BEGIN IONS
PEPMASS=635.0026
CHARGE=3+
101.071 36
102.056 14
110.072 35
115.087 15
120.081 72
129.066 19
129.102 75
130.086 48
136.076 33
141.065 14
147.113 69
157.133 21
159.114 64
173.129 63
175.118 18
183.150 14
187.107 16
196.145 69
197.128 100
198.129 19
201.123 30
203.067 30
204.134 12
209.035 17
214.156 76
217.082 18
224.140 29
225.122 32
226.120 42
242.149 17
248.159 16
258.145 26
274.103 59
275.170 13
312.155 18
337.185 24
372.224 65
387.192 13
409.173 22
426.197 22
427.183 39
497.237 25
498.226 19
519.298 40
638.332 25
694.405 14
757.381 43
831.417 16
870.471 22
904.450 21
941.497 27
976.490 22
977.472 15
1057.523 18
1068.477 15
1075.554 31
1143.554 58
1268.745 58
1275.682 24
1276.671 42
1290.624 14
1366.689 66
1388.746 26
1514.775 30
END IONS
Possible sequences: {"QLSDAISIVGREDFPQK": "secure"}
Modified residues: none | Molecular formula: C83H135N23O28 | Theoretical neutral mass: 1901.9847 Da | Intensity explained: 60% | Protein's organism: Rattus norvegicus | Neutral mass: 1901.986 Da
Labelled peaks: 147.11 is y1, 275.17 is y2, 372.22 is y3, 519.30 is y4, 976.49 is y8, 1075.55 is y9, 1275.68 is y11, 638.33 is y11(2+), 1388.75 is y12, 831.42 is y15(2+), 242.15 is b2, 129.10 is y1-H2O, 130.09 is y1-NH3, 258.15 is y2-NH3, 1057.52 is y9-H2O, 224.14 is b2-H2O, 225.12 is b2-NH3, 312.16 is b3-NH3, 426.20 is b4-H2O, 427.18 is b4-NH3, 497.24 is b5-H2O, 498.23 is b5-NH3, 1366.69 is b13-H2O, 1514.78 is b14-NH3, 757.38 is b14-H2O(2+), 101.07 is a1, 214.16 is a2, 173.13 is internal LS-CO, 201.12 is internal LS, 203.07 is internal SD, 226.12 is internal PQ, 274.10 is internal SDA, 102.06 is E immonium, 120.08 is F immonium

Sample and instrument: Material from Rattus norvegicus was analysed. Sample details: material: primary hippocampal neurons, immunoprecipitate; time: 10 days in vitro. Digestion of the proteins employed trypsin. The data come from Q Exactive HF-X. The software merged each recognised isotope cluster into one peak at charge 1.